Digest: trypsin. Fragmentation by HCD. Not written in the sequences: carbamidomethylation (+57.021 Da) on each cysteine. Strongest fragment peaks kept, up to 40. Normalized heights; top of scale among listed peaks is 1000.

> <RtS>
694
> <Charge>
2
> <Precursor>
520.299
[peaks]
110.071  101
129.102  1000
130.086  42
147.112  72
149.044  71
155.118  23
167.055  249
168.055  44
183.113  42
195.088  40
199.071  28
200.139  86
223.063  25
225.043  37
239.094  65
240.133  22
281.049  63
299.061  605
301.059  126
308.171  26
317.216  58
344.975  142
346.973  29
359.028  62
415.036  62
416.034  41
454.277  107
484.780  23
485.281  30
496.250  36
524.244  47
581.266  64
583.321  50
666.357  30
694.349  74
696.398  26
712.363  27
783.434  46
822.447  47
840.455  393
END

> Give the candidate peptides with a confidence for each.
AKGSIEHGLK
Match probability: 99%

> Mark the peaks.
129.102 y1-H2O; 840.455 y8; 454.277 y4; 110.071 imm. H; 200.139 b2; 147.112 y1; 317.216 y3; 583.321 y5; 822.447 y8-H2O; 783.434 y7; 130.086 y1-NH3; 183.113 b2-NH3; 308.171 internal HGL; 696.398 y6; 484.780 y9++; 240.133 b3-NH3

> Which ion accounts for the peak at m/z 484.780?
That's y9++ at m/z 484.780, in other words the last 9 residues (KGSIEHGLK), charge 2+.

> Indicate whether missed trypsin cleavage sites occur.
Number missed: 1, directly after K2.

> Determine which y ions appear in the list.
y1, y3, y4, y5, y6, y7, y8 and y9.

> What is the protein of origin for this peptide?
Small ribosomal subunit protein uS11 (rpsK, P04969), residues 73 to 82.